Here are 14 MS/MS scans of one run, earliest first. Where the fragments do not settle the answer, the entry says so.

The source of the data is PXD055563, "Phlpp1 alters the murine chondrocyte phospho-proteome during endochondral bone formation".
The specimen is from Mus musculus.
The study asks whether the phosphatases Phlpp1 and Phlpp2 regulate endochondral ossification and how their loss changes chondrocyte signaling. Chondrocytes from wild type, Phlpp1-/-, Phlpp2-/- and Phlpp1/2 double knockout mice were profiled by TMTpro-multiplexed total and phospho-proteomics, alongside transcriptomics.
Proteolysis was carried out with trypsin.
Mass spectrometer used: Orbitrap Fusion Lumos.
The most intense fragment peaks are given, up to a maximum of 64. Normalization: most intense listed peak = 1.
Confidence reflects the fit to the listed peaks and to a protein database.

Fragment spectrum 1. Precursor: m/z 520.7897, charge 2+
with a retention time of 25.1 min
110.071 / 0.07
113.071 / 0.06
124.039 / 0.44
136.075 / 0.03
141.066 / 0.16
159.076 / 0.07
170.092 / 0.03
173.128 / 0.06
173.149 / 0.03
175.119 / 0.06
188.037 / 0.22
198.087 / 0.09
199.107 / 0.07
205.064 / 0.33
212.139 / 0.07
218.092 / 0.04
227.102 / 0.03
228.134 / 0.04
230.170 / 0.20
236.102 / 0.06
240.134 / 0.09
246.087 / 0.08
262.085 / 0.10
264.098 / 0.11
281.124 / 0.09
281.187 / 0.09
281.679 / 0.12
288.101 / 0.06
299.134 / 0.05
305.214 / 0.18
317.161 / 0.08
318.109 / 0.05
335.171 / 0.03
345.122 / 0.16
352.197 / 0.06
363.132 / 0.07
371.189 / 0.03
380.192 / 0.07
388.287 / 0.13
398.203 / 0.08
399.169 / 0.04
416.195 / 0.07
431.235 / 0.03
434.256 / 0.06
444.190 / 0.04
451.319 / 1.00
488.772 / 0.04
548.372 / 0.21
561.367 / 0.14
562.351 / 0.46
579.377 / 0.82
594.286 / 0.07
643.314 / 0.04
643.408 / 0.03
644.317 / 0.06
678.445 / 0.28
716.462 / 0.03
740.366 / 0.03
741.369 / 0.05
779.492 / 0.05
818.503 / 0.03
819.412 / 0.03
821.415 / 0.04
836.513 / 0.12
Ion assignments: y1 +K(tmtpro) at 451.319, y2 +Q at 579.377, y3 +V at 678.445, y4 +T at 779.492, y5 +G at 836.513, b2 +GM(ox) at 205.064, b3 +G at 262.085, b4 +T at 363.132, y2-H2O at 561.367, y2-NH3 at 562.351, y5-H2O at 818.503, b2-CH4SO at 141.066, b3-CH4SO at 198.087, b4-CH4SO at 299.134, b4-H2O at 345.122, b5-CH4SO at 398.203, b5-H2O at 444.190, int(GT) at 159.076, int(VQ) at 228.134, cleaved tag at 305.214
Top candidate: GM(ox)GTVQK(tmtpro) (confidence 0.99)
Precursor mass error: -0.8 ppm | Explained intensity: 56% | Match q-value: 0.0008

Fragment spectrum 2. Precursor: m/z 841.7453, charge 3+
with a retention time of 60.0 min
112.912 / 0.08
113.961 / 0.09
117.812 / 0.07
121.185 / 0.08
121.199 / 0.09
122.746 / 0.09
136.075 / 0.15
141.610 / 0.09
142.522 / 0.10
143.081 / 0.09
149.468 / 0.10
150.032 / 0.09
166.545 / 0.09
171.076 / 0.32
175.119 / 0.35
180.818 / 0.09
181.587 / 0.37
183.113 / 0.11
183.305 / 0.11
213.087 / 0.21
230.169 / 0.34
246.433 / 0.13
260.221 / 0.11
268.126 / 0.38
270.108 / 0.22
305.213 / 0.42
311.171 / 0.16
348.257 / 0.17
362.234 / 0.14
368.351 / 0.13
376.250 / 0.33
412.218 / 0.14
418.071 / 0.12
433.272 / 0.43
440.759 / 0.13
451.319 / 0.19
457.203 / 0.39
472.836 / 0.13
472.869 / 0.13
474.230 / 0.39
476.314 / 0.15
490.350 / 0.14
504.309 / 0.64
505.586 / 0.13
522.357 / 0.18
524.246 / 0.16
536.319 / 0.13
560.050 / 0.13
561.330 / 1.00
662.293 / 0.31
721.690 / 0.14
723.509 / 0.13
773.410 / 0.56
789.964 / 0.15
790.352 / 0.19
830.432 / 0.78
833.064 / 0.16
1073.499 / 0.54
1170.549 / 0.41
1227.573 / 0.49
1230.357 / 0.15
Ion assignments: y1 +R at 175.119, y4 +P(ox)GE at 474.230, y6 +GM at 662.293, y7 +Q at 790.352, y10 +P(ox)GL at 1073.499, y11 +P at 1170.549, y12 +G at 1227.573, b1 +(tmtpro)-G at 362.234, b2 +A at 433.272, b3 +A at 504.309, b4 +G at 561.330, b6 +PD at 773.410, b7 +G at 830.432, y4-NH3 at 457.203, a3 at 476.314, int(AA) at 143.081, int(P(ox)G) at 171.076, int(PD) at 213.087, int(GPD) at 270.108, int(P(ox)GLQ) at 412.218, int(PP(ox)GAQG) at 524.246, cleaved tag at 305.213
Top candidate: (tmtpro)-GAAGPDGPP(ox)GAQGPP(ox)GLQGMP(ox)GER (confidence 0.70); or something else (confidence 0.30)

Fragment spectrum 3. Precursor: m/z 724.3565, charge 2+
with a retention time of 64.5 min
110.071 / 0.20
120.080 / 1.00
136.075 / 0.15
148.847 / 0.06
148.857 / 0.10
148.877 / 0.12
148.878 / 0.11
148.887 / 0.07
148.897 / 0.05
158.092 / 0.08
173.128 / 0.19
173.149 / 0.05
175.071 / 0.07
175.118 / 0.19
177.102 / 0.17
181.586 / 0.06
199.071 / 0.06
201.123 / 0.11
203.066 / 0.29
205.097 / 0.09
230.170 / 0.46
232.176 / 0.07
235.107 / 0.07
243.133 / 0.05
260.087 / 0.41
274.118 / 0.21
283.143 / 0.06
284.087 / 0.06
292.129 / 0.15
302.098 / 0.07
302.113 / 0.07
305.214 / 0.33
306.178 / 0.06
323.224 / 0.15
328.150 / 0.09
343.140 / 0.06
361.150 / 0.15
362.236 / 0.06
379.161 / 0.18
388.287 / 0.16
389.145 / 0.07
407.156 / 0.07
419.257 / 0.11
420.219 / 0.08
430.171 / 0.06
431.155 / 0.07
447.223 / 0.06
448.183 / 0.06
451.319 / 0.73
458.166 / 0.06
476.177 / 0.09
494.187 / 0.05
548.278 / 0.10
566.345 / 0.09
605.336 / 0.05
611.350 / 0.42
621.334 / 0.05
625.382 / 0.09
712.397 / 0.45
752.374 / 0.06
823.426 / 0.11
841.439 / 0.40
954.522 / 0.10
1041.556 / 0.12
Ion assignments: y1 +K(tmtpro) at 451.319, y2 +C(cam) at 611.350, y3 +T at 712.397, y4 +E at 841.439, y5 +I at 954.522, y6 +S at 1041.556, b2 +SD at 203.066, b3 +G at 260.087, b4 +F at 407.156, b5 +S at 494.187, y4-H2O at 823.426, b4-H2O at 389.145, b5-H2O at 476.177, a2 at 175.071, a4 at 379.161, int(SI-CO) at 173.128, int(GF-CO) at 177.102, int(SI) at 201.123, int(GF) at 205.097, int(FS) at 235.107, int(IE) at 243.133, int(GFS-H2O) at 274.118, int(GFS) at 292.129, Imm-F at 120.080, cleaved tag at 305.214
Top candidate: SDGFSIETC(cam)K(tmtpro) (confidence 0.99)
Precursor mass error: -0.1 ppm | Explained intensity: 61% | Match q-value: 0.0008

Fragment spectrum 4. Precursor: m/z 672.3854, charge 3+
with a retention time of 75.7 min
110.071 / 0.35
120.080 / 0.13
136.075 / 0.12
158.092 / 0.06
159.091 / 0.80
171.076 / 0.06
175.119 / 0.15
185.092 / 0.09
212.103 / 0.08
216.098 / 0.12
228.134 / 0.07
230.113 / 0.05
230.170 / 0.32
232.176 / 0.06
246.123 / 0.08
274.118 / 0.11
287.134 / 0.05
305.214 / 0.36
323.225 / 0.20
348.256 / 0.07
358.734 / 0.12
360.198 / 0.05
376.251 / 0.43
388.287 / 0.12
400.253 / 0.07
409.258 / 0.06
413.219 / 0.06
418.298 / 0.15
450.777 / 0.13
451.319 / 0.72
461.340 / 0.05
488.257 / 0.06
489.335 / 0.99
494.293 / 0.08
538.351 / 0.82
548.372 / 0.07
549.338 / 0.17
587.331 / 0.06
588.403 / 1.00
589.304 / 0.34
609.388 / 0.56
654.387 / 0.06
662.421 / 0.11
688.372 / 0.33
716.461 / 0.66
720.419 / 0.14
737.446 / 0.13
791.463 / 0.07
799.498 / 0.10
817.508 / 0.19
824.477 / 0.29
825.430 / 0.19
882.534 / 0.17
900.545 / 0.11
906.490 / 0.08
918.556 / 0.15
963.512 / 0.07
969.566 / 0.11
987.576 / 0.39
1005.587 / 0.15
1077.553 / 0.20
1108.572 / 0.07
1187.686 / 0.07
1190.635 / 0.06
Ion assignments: y1 +K(tmtpro) at 451.319, y2 +P at 548.372, y4 +AP at 716.461, y4^2+ at 358.734, y6 +PS at 900.545, y6^2+ at 450.777, b1 +(tmtpro)-L at 418.298, b2 +M at 549.338, b3 +L at 662.421, y6-H2O at 882.534, cleaved tag at 305.214
Top candidate: (tmtpro)-LMLPEEPPSAPPK(tmtpro) as its M+1 isotope (confidence 0.70); or something else (confidence 0.30)

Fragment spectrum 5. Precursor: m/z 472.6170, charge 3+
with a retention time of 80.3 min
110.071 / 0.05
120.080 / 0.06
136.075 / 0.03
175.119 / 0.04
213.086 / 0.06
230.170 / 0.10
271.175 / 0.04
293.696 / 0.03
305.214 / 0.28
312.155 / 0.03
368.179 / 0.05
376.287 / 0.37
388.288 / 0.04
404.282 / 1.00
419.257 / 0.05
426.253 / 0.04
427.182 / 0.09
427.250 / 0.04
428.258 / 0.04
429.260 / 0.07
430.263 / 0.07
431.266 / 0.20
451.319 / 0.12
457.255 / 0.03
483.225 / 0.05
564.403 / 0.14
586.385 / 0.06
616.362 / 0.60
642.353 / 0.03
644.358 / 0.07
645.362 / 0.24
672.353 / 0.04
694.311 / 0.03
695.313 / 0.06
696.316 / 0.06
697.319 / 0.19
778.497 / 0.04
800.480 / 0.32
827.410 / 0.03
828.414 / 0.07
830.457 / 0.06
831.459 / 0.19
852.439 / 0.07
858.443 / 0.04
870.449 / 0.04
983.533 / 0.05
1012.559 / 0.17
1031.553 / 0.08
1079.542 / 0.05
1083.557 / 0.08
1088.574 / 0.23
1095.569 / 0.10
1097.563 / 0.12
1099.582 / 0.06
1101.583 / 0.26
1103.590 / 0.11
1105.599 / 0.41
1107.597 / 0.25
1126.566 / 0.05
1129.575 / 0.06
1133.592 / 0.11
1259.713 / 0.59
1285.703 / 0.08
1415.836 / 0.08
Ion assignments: y1 +K(tmtpro) at 451.319, y2 +I at 564.403, y4 +VD(na) at 800.480, y6 +PD at 1012.559, b1 +(tmtpro)-V at 404.282, b3 +PD at 616.362, b5 +VD(na) at 852.439, a1 at 376.287, precursor at 1415.836, int(PDV) at 312.155, cleaved tag at 305.214
Top candidate: (tmtpro)-VPDVDIK(tmtpro) + a sodium ion in place of a proton (+21.982 Da) (site open) (confidence 0.90)

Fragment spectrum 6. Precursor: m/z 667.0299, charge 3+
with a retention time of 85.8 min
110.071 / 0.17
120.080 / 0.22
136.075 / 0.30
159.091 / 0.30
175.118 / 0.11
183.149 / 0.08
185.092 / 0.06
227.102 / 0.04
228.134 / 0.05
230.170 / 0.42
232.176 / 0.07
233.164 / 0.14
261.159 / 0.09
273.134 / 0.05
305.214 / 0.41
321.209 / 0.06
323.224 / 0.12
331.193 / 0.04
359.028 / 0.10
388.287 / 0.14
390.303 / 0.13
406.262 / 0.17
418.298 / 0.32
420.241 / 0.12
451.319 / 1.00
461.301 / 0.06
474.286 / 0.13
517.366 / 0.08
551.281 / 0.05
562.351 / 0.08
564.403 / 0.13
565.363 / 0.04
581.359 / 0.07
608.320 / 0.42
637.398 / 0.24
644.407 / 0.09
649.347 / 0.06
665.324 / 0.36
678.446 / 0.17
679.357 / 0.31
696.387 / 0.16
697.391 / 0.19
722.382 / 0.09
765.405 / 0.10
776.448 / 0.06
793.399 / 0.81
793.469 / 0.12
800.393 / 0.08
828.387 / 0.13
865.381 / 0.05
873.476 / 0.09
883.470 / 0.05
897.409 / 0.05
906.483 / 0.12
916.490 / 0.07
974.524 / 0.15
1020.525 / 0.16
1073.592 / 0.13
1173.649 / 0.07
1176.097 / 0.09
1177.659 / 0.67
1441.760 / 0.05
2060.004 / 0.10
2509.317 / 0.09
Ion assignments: y1 +K(tmtpro) at 451.319, y2 +L at 564.403, y3 +N at 678.446, y4 +N(deam) at 793.469, y9^2+ at 696.387, b1 +(tmtpro)-T at 406.262, b3 +SD at 608.320, b4 +A at 679.357, b5 +N at 793.399, b6 +I at 906.483, b7 +N at 1020.525, y4-NH3 at 776.448, a5 at 765.405, Imm-W at 159.091, cleaved tag at 305.214
Top candidate: (tmtpro)-TSDANINWN(deam)NLK(tmtpro) (confidence 0.98)
Precursor mass error: +0.6 ppm | Explained intensity: 41% | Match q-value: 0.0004

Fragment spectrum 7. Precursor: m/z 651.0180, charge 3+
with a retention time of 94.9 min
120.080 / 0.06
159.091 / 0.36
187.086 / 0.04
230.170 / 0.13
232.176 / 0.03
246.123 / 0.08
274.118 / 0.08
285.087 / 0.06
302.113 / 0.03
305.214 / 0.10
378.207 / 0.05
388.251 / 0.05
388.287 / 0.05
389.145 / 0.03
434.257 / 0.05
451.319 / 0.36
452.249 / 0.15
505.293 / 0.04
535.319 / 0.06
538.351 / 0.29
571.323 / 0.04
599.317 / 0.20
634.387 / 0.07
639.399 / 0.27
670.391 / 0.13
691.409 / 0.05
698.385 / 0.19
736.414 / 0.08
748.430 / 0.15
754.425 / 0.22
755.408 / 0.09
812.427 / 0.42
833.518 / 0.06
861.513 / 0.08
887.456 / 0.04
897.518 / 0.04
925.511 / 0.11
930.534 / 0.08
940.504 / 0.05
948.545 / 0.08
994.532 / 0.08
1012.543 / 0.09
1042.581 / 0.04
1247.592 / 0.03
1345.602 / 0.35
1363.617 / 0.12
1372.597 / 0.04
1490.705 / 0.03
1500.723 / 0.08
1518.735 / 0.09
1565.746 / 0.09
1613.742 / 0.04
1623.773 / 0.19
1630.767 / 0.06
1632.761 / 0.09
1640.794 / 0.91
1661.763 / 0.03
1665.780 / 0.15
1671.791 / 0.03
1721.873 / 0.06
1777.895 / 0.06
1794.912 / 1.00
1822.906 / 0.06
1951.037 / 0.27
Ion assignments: -
Top candidate: none found

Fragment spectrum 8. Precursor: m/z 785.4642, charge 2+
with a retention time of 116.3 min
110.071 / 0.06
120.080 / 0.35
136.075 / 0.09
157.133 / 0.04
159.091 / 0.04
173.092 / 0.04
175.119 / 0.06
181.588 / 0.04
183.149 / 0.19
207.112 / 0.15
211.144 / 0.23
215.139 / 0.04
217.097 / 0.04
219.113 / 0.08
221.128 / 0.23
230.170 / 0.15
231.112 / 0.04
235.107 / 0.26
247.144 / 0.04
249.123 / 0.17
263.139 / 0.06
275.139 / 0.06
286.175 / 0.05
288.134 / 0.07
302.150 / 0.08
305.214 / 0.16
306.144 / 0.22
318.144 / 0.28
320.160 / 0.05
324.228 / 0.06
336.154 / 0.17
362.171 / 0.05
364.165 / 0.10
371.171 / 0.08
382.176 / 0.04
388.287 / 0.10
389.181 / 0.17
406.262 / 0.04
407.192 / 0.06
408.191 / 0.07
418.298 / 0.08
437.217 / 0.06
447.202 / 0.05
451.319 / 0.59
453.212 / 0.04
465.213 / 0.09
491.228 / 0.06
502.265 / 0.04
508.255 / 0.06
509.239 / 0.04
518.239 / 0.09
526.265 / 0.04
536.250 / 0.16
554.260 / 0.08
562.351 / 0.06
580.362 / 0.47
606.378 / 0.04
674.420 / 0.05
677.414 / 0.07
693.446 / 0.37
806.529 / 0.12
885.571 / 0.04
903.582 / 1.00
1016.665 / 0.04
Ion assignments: y1 +K(tmtpro) at 451.319, y2 +E at 580.362, y3 +I at 693.446, y4 +L at 806.529, y5 +P at 903.582, y6 +I at 1016.665, b2 +TF at 249.123, b3 +S at 336.154, b5 +FA at 554.260, y2-H2O at 562.351, y5-H2O at 885.571, b2-H2O at 231.112, b3-H2O at 318.144, b4-H2O at 465.213, b5-H2O at 536.250, a2 at 221.128, a5 at 526.265, int(IP-CO) at 183.149, int(FS-CO) at 207.112, int(IP) at 211.144, int(FS-H2O) at 217.097, int(FA) at 219.113, int(FS) at 235.107, int(SFA-H2O) at 288.134, int(SFA) at 306.144, int(IPL) at 324.228, int(FSF-H2O) at 364.165, int(FSF) at 382.176, int(FSFA) at 453.212, Imm-F at 120.080, cleaved tag at 305.214
Top candidate: TFSFAIPLIEK(tmtpro) (confidence 0.99)
Precursor mass error: -0.0 ppm | Explained intensity: 74% | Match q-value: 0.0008

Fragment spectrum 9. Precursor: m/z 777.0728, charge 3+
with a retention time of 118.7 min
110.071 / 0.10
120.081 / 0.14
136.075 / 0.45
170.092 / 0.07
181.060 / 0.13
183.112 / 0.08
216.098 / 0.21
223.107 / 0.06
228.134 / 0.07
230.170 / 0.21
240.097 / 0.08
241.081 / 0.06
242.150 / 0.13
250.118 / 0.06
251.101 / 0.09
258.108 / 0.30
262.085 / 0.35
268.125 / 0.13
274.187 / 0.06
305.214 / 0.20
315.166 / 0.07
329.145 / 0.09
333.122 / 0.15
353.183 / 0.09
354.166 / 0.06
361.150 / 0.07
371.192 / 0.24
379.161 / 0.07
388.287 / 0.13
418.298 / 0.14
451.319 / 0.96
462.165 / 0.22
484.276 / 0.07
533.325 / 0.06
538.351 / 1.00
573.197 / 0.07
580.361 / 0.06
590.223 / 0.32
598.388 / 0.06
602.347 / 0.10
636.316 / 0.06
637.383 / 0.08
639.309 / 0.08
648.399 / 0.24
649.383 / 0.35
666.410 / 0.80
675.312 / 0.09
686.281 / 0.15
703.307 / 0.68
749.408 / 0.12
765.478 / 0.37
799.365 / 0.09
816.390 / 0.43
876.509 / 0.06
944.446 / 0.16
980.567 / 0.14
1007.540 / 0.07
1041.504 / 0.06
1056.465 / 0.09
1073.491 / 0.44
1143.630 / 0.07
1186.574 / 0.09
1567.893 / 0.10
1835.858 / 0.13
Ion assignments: y1 +K(tmtpro) at 451.319, y2 +S at 538.351, y3 +Q at 666.410, y4 +V at 765.478, y6 +SQ at 980.567, y7 +Y at 1143.630, b2 +NM(ox) at 262.085, b3 +A at 333.122, b4 +E at 462.165, b5 +Q at 590.223, b6 +I at 703.307, b7 +I at 816.390, b8 +Q at 944.446, b9 +E at 1073.491, b10 +I at 1186.574, y3-H2O at 648.399, y3-NH3 at 649.383, y5-NH3 at 876.509, b5-NH3 at 573.197, b6-CH4SO at 639.309, b6-NH3 at 686.281, b7-NH3 at 799.365, b9-NH3 at 1056.465, a6 at 675.312, int(SQ) at 216.098, int(YS-CO) at 223.107, int(QV) at 228.134, int(EQ-H2O) at 240.097, int(QI) at 242.150, int(YS) at 251.101, int(EQ) at 258.108, int(SQV) at 315.166, int(AEQ) at 329.145, int(EQI-H2O) at 353.183, int(YSQ-H2O) at 361.150, int(EQI) at 371.192, int(YSQ) at 379.161, int(EQII) at 484.276, Imm-Y at 136.075, cleaved tag at 305.214
Top candidate: NM(ox)AEQIIQEIYSQVQSK(tmtpro) (confidence 0.99)
Precursor mass error: +0.4 ppm | Explained intensity: 81% | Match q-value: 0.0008

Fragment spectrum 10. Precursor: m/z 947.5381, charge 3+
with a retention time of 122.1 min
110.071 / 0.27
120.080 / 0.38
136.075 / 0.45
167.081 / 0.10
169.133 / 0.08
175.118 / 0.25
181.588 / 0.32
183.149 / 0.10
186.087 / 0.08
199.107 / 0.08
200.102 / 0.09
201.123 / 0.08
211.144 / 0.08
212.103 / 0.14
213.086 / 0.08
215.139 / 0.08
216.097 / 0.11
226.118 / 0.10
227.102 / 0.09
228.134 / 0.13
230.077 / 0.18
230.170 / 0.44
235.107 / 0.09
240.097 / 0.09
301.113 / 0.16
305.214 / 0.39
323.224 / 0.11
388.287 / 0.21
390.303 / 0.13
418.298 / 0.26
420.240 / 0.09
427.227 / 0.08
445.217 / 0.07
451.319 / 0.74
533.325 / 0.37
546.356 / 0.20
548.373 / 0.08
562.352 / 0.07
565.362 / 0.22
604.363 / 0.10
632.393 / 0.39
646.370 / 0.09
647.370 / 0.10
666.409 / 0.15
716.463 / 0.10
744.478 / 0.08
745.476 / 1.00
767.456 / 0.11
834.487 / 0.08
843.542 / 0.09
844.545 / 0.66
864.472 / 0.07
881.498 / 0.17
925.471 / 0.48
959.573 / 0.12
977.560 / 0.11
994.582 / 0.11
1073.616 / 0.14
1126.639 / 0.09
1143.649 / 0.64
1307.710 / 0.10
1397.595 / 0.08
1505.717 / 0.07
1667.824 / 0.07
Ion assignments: y1 +K(tmtpro) at 451.319, y2 +N at 565.362, y3 +T at 666.409, y4 +T at 767.456, y5 +N at 881.498, y6 +L at 994.582, b1 +(tmtpro)-L at 418.298, b2 +D at 533.325, b3 +V at 632.393, b4 +L at 745.476, b5 +V at 844.545, b6 +N(deam) at 959.573, b7 +N at 1073.616, b9 +AY at 1307.710, y5-NH3 at 864.472, y6-NH3 at 977.560, b8-H2O at 1126.639, a1 at 390.303, int(NA) at 186.087, int(QA) at 200.102, int(NT) at 216.097, int(VQ) at 228.134, int(N(deam)N) at 230.077, int(AY) at 235.107, int(N(deam)NA) at 301.113, Imm-Y at 136.075, cleaved tag at 305.214
Top candidate: (tmtpro)-LDVLVN(deam)NAYAGVQAILNTTNK(tmtpro) (confidence 0.90); or (tmtpro)-LDVLVNN(deam)AYAGVQAILNTTNK(tmtpro) (confidence 0.10)
Localization is not certain.
Precursor mass error: -0.6 ppm | Explained intensity: 54% | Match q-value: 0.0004

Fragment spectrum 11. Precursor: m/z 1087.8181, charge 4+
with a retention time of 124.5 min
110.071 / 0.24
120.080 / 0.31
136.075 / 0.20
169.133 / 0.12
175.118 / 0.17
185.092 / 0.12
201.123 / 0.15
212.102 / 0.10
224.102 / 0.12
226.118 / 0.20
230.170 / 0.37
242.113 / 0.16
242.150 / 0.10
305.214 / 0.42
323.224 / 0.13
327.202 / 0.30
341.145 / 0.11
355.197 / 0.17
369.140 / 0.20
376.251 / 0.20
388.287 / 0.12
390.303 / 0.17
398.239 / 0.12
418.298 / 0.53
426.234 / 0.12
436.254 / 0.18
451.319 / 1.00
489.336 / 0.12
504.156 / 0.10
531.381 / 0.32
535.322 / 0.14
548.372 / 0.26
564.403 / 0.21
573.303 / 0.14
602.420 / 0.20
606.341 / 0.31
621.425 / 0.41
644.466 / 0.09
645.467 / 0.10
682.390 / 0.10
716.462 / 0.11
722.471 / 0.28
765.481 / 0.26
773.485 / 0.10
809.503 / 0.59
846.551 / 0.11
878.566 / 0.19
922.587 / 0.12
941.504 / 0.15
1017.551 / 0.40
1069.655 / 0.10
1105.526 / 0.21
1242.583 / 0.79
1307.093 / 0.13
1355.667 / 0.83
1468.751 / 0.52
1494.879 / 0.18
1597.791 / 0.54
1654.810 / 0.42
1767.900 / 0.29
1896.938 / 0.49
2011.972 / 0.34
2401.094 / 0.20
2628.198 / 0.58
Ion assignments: y1 +K(tmtpro) at 451.319, y2 +L at 564.403, y3 +G at 621.425, y4 +T at 722.471, y5 +S at 809.503, y6 +I at 922.587, y7 +F at 1069.655, y12 at 1494.879, b1 +(tmtpro)-A at 376.251, b3 +TE at 606.341, b7 at 1105.526, b8 +H at 1242.583, b9 +L at 1355.667, b10 +I at 1468.751, b11 +E at 1597.791, b12 +G at 1654.810, b13 +L at 1767.900, b14 +E at 1896.938, b15 +N(deam) at 2011.972, b21 at 2628.198, int(PS) at 185.092, int(IS) at 201.123, int(PSG-H2O) at 224.102, int(PQ) at 226.118, int(PSG) at 242.113, int(GLA) at 242.150, int(LPSG) at 355.197, int(PSGLA) at 426.234, int(PSGLAF) at 573.303, Imm-H at 110.071, Imm-F at 120.080, cleaved tag at 305.214
Top candidate: (tmtpro)-ATEPQNC(cam)HLIEGLEN(deam)GSEDIDILPSGLAFISTGLK(tmtpro) (confidence 0.90)
Precursor mass error: -0.2 ppm | Explained intensity: 64%

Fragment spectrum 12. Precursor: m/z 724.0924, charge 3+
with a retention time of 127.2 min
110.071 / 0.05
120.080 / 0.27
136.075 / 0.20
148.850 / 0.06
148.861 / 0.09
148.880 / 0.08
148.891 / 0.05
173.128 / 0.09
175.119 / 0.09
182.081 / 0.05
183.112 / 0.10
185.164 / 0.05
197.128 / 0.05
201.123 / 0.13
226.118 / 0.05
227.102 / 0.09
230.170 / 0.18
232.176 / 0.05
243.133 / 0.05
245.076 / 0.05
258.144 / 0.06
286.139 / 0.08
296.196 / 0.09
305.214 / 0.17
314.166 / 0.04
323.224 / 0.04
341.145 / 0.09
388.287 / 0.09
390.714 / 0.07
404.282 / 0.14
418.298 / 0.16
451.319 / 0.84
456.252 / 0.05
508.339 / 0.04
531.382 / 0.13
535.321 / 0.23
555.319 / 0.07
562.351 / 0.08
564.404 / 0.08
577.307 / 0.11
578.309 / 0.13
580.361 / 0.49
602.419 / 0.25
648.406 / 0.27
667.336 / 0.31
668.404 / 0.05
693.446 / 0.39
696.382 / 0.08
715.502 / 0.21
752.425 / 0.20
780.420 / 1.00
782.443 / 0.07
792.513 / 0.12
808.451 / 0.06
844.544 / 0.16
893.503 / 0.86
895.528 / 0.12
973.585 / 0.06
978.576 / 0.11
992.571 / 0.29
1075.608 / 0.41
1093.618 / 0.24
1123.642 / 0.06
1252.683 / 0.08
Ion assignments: y1 +K(tmtpro) at 451.319, y2 +E at 580.361, y3 +L at 693.446, y4 +V at 792.513, y6 +GE at 978.576, b3 +(tmtpro)-W(diox)SG at 667.336, b4 +L at 780.420, b5 +L at 893.503, b6 +V at 992.571, b7 +T at 1093.618, y2-H2O at 562.351, b7-H2O at 1075.608, a4 at 752.425, int(VT-CO) at 173.128, int(VT-H2O) at 183.112, int(VT) at 201.123, int(LE) at 243.133, int(SGL) at 258.144, int(VGE) at 286.139, cleaved tag at 305.214
Top candidate: (tmtpro)-W(diox)SGLLVTVGEVLEK(tmtpro) (confidence 0.85); or something else (confidence 0.15)
Precursor mass error: +0.5 ppm | Explained intensity: 57% | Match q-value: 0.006

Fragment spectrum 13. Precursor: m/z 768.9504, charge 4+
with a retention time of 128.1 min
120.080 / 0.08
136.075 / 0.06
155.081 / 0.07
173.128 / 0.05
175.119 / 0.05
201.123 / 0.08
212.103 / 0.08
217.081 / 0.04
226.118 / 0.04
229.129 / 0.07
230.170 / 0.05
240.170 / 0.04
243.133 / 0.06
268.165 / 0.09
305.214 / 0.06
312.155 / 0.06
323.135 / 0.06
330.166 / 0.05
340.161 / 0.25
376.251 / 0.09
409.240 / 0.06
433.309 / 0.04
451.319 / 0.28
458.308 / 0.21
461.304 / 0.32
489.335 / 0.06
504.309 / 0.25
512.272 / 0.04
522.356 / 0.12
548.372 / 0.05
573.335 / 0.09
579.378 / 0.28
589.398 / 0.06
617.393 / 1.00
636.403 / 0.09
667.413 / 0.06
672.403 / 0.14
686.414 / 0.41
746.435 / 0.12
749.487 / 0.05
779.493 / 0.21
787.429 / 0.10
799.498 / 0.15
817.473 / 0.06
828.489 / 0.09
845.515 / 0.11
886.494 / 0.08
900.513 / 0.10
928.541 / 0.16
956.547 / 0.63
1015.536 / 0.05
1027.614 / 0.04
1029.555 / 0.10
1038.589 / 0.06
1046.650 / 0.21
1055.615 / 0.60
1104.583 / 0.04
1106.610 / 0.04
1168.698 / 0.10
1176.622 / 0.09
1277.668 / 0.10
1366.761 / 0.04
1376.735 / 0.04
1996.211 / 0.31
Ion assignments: y1 +K(tmtpro) at 451.319, y2 +A at 522.356, y3 +G at 579.378, y5 +LS at 779.493, y8 +PGI at 1046.650, b1 +(tmtpro)-A at 376.251, b2 +Q at 504.309, b3 +L at 617.393, b5 +PN at 828.489, b6 +Q at 956.547, b7 +V at 1055.615, b8 +L at 1168.698, y1-H2O at 433.309, b7-NH3 at 1038.589, b10-H2O at 1366.761, a3 at 589.398, a7 at 1027.614, int(PG) at 155.081, int(SI-CO) at 173.128, int(SI) at 201.123, int(PN) at 212.103, int(ES) at 217.081, int(LE) at 243.133, int(PGI) at 268.165, int(LES-H2O) at 312.155, int(LES) at 330.166, int(PNQ) at 340.161, cleaved tag at 305.214
Top candidate: (tmtpro)-AQLPNQVLESISIIDTPGILSGAK(tmtpro) (confidence 0.99)
Precursor mass error: -0.1 ppm | Explained intensity: 58% | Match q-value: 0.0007

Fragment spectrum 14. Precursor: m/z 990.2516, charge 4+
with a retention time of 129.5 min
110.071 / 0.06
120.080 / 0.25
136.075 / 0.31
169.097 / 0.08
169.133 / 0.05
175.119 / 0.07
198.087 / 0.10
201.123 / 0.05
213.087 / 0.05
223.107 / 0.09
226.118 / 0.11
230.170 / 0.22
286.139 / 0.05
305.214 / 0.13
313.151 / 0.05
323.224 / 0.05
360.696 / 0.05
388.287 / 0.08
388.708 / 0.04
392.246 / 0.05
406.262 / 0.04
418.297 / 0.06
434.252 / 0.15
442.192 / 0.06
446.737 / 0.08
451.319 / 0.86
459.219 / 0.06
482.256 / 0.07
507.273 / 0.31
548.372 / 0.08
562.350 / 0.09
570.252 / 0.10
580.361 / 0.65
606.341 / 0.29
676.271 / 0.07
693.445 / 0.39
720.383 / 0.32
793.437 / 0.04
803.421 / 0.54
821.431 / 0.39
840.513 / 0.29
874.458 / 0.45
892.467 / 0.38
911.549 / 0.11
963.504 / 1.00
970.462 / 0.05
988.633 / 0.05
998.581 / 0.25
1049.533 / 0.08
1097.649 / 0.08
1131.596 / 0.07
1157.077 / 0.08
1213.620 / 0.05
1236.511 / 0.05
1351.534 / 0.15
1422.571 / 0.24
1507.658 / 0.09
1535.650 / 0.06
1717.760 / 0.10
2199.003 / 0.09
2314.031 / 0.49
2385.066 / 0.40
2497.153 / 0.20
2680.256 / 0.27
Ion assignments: -
Top candidate: no reliable match